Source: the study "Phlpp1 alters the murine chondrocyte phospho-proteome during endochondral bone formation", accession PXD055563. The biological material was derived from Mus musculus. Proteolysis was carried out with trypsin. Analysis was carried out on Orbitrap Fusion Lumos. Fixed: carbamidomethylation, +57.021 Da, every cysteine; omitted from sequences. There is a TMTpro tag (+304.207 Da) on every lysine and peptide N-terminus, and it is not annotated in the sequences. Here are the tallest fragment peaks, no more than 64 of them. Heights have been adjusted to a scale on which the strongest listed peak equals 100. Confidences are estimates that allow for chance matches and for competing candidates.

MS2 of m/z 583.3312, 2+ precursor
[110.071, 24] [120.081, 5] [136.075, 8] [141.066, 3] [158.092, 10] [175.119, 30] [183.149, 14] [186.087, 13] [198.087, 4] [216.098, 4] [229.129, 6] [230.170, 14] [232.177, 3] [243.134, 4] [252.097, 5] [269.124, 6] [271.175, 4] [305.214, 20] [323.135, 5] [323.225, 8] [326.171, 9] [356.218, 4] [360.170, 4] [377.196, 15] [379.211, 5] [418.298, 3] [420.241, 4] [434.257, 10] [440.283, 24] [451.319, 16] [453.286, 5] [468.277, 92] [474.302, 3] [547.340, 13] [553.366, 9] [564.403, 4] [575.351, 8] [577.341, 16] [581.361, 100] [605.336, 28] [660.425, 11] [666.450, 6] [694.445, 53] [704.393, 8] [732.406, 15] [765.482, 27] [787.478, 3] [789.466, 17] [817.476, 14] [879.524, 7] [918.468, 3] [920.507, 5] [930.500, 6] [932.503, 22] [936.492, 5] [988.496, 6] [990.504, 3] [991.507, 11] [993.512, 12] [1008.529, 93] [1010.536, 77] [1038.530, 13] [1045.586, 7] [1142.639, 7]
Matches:
1. ELLEMAR	probable, 90%
Formula: C44[13C]7H89N11[15N]2O15S
Theoretical neutral mass: 1164.6497 Da
Precursor error: -1.6 ppm
Cleavages seen: 6 of 6
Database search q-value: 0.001
Protein match: Interferon regulatory factor 3 (Irf3, P70671)
Observed mass: 1164.648 Da
Order not shown by the fragments: none
Peak assignments:
  175.12 y1
  377.20 y3
  732.41 y6
  434.26 b1
  547.34 b2
  660.43 b3
  789.47 b4
  920.51 b5
  158.09 y1-NH3
  229.13 y2-NH3
  360.17 y3-NH3
  305.21 whole tag